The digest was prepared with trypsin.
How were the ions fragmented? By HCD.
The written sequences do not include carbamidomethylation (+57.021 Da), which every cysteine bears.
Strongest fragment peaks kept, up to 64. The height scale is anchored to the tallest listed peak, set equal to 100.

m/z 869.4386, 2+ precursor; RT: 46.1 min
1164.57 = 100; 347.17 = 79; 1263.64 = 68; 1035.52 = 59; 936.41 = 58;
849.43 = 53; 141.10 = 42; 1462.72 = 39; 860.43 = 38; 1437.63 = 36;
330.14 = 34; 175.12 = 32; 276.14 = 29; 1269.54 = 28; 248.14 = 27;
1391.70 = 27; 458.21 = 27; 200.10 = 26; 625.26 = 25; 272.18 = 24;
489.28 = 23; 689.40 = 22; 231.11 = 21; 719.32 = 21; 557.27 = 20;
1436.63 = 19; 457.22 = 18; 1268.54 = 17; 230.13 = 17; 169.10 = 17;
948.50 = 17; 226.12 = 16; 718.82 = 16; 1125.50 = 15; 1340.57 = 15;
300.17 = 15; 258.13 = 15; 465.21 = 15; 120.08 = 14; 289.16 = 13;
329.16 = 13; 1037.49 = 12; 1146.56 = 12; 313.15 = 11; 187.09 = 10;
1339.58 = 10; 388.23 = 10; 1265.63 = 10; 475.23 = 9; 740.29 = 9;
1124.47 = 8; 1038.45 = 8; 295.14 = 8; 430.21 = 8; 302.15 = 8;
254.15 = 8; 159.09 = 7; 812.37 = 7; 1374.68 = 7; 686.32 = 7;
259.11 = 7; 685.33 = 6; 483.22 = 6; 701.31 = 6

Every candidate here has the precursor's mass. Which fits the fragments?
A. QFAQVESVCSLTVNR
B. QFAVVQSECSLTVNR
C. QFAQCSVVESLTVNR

It's A: QFAQVESVCSLTVNR. Tally of matched b and y ions: 15 for A, 10 for B and 11 for C.

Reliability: confident, 99%
What each peak is: 120.08 [F immonium] | 175.12 [y1] | 200.10 [int AQ] | 248.14 [a2] | 258.13 [b2-H2O] | 259.11 [b2-NH3] | 276.14 [b2] | 289.16 [y2] | 329.16 [b3-H2O] | 330.14 [b3-NH3] | 347.17 [b3] | 388.23 [y3] | 457.22 [b4-H2O] | 458.21 [b4-NH3] | 475.23 [b4] | 489.28 [y4] | 557.27 [b5-NH3] | 685.33 [b6-H2O] | 686.32 [b6-NH3] | 689.40 [y6] | 849.43 [y7] | 860.43 [p-H2O 2+] | 948.50 [y8] | 1035.52 [y9] | 1146.56 [y10-H2O] | 1164.57 [y10] | 1263.64 [y11] | 1374.68 [y12-NH3] | 1391.70 [y12] | 1462.72 [y13]
Another precursor seems to contribute: LWPAGSSTPVDYDGDR, 2+, precursor 868.40. Ions: 300.17 [b2] | 625.26 [y5] | 740.29 [y6] | 936.41 [y8] | 1268.54 [y12] | 1339.58 [y13] | 1436.63 [y14]